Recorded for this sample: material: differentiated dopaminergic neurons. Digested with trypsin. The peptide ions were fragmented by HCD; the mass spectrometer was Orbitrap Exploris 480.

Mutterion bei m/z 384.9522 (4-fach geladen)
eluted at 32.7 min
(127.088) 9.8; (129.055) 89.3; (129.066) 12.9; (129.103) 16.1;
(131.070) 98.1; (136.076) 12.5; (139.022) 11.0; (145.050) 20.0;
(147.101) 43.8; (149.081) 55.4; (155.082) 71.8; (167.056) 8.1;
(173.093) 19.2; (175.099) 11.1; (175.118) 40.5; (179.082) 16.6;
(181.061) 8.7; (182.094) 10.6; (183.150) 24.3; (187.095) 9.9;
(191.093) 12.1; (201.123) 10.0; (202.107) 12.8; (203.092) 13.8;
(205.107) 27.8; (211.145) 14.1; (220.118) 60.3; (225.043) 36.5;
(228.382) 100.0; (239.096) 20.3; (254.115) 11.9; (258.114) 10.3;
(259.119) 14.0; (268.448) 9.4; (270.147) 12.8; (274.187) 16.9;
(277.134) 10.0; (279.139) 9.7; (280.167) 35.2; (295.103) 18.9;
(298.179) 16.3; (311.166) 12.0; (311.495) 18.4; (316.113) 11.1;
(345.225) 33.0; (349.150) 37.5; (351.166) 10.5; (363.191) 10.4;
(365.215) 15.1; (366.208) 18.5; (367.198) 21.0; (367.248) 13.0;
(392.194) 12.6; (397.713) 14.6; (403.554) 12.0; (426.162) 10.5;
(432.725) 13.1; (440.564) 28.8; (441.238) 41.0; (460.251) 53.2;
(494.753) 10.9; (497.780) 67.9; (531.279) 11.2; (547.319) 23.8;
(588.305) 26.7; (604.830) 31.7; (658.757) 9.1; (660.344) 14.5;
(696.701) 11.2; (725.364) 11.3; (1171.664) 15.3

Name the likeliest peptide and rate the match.
QAEDVIRHGADAVR
Estimated confidence: confident
Also possible: none

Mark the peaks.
{"y(1)": 175.118, "b(2)-H2O": 182.094, "y(2)": 274.187, "internal AED": 316.113, "y(3)": 345.225, "y(7)++": 363.191, "y(10)+++": 365.215, "b(7)-H2O++": 397.713, "y(11)+++": 403.554, "b(4)-H2O": 426.162, "y(8)-NH3++": 432.725, "y(8)++": 441.238, "y(4)": 460.251, "b(9)-H2O++": 494.753, "y(9)++": 497.780, "y(5)": 531.279, "y(10)++": 547.319, "y(6)": 588.305, "y(11)++": 604.830, "y(12)-H2O++": 660.344, "y(7)": 725.364}